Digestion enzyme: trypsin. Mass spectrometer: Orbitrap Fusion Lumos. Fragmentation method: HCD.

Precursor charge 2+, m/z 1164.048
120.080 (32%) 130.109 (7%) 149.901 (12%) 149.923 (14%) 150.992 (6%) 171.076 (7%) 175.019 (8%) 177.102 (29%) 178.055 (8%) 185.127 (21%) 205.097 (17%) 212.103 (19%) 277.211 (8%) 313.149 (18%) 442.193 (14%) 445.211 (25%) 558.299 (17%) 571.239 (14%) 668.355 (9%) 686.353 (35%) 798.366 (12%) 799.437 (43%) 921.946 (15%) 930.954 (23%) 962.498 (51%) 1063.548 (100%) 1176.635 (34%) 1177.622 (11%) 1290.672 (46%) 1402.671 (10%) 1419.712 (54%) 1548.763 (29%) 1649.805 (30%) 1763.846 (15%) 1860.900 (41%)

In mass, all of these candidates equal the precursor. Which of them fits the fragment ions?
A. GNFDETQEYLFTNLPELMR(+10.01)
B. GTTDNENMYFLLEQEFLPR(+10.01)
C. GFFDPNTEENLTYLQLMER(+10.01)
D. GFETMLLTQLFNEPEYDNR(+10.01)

C fits best. Matched b and y ions by option: 2 for A, 2 for B, 16 for C and 2 for D.

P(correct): 99%
Peak identities: y1 +R(+10.01) at 185.127, y3 +ME at 445.211, y4 +L at 558.299, y5 +Q at 686.353, y6 +L at 799.437, y7 +Y at 962.498, y8 +T at 1063.548, y9 +L at 1176.635, y10 +N at 1290.672, y11 +E at 1419.712, y12 +E at 1548.763, y13 +T at 1649.805, y14 +N at 1763.846, y15 +P at 1860.900, y15(2+) at 930.954, b2 +GF at 205.097, y15-18(2+) at 921.946, a2 at 177.102, int(PN) at 212.103, int(PNT) at 313.149, int(PNTE) at 442.193, int(PNTEE) at 571.239, immonium F at 120.080